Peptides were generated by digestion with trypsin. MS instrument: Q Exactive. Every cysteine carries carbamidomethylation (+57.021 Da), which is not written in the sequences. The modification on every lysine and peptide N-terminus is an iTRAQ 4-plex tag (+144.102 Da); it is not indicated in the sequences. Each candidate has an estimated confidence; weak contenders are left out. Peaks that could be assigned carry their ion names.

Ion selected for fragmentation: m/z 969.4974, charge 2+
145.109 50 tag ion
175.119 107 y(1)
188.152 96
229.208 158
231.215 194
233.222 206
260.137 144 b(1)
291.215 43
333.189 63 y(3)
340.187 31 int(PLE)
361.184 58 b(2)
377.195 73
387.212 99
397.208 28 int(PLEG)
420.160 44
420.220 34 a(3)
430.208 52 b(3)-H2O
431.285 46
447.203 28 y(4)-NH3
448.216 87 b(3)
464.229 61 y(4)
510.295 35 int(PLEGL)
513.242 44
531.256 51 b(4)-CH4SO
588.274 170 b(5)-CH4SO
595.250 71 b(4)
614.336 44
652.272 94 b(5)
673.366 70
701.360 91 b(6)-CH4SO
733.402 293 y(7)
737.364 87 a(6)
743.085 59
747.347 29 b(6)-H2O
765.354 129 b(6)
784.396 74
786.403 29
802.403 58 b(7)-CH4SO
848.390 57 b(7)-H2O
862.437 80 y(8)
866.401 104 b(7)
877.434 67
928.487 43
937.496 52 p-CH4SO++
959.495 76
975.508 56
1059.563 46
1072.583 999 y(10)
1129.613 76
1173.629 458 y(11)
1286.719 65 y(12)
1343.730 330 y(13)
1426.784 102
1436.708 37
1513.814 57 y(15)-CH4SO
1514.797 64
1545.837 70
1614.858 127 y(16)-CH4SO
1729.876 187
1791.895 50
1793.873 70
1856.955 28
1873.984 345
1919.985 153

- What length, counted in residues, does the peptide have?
  17 residues long.

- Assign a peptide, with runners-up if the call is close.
  DTSM[+15.9949]GLTPLEGLVMGTR, 0.99

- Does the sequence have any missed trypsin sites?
  Missed sites: 0.

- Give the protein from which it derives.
  Acetate kinase (ackA, A0AB74ESE0), residues 233 to 249 (other genes whose proteins hold it: 2).

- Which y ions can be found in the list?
  y1, y3, y4, y7, y8, y10, y11, y12 and y13.

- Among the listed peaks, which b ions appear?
  b1, b2, b3, b4, b5, b6 and b7.